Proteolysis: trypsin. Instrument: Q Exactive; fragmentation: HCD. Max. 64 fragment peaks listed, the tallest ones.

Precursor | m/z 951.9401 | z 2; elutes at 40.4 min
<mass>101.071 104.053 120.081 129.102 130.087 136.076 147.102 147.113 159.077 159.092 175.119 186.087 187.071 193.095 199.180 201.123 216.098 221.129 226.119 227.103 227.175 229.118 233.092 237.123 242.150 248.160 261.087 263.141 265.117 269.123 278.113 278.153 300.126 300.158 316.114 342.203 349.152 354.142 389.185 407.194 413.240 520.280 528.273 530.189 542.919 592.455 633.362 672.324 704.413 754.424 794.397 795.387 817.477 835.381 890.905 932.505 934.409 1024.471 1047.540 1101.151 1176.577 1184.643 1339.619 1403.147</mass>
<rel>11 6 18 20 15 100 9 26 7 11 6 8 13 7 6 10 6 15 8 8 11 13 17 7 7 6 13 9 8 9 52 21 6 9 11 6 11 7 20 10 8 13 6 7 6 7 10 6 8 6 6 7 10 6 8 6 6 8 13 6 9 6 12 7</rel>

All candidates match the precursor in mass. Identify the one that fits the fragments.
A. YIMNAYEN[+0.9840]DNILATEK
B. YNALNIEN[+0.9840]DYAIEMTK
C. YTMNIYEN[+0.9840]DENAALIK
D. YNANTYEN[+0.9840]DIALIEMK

D. b and y ions with a match: 1 for A, 4 for B, 2 for C and 13 for D.

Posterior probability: 0.99
Ion assignments:
136.076: Imm-Y
278.113: b2
147.113: y1
278.153: y2
129.102: y1-H2O
389.185: y3-H2O
130.087: y1-NH3
229.118: DI internal
520.280: y4
261.087: b2-NH3
1047.540: y9
1339.619: y11
349.152: b3
227.175: LI internal
201.123: DI-CO internal
633.362: y5
817.477: y7
407.194: y3
1176.577: y10
186.087: NA internal
413.240: DIAL internal
704.413: y6
265.117: TY internal
237.123: TY-CO internal
932.505: y8
216.098: NT internal
199.180: LI-CO internal
104.053: Imm-M